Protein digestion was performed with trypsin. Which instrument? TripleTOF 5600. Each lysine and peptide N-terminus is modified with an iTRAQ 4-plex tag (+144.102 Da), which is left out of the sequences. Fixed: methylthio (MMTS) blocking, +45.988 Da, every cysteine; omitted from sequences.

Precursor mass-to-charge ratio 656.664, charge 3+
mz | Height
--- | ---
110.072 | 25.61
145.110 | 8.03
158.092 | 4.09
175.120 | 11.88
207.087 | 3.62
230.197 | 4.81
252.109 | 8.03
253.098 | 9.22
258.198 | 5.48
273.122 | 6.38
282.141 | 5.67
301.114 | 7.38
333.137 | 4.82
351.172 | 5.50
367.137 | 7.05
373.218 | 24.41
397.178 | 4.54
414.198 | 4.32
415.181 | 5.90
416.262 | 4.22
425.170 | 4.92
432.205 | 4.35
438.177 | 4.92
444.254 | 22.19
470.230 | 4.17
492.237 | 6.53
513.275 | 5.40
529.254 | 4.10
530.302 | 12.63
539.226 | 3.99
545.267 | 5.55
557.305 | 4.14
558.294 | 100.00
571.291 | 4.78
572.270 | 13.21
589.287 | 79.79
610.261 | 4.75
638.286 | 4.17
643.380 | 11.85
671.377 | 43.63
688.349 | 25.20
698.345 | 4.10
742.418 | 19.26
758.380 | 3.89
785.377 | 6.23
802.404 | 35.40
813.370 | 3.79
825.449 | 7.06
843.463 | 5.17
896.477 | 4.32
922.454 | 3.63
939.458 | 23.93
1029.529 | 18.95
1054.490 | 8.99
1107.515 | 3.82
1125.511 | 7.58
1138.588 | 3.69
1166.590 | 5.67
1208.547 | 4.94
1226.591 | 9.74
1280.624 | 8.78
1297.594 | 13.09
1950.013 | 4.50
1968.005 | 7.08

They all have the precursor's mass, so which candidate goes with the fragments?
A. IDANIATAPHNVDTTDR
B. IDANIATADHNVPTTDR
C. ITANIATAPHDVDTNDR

IDANIATADHNVPTTDR, listed as B. The number of matched b and y ions is 13 for A, 21 for B and 2 for C.

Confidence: very strong, 99%
Peak assignments: 110.072 (immonium H), 158.092 (y1-NH3), 175.120 (y1), 230.197 (a1), 252.109 (internal HN), 258.198 (b1), 273.122 (y2-NH3), 301.114 (internal DAN), 351.172 (internal HNV), 373.218 (b2), 414.198 (internal DANI), 415.181 (internal PTTD), 416.262 (a3), 444.254 (b3), 470.230 (y8 2+), 492.237 (y4), 530.302 (a4), 558.294 (b4), 571.291 (y5-H2O), 572.270 (y5-NH3), 589.287 (y5), 671.377 (b5), 688.349 (y6), 742.418 (b6), 785.377 (y7-NH3), 802.404 (y7), 825.449 (b7-H2O), 843.463 (b7), 896.477 (b8-H2O), 922.454 (y8-NH3), 939.458 (y8), 1029.529 (b9), 1054.490 (y9), 1107.515 (y10-H2O), 1125.511 (y10), 1138.588 (a10), 1166.590 (b10), 1208.547 (y11-H2O), 1226.591 (y11), 1280.624 (b11), 1297.594 (y12)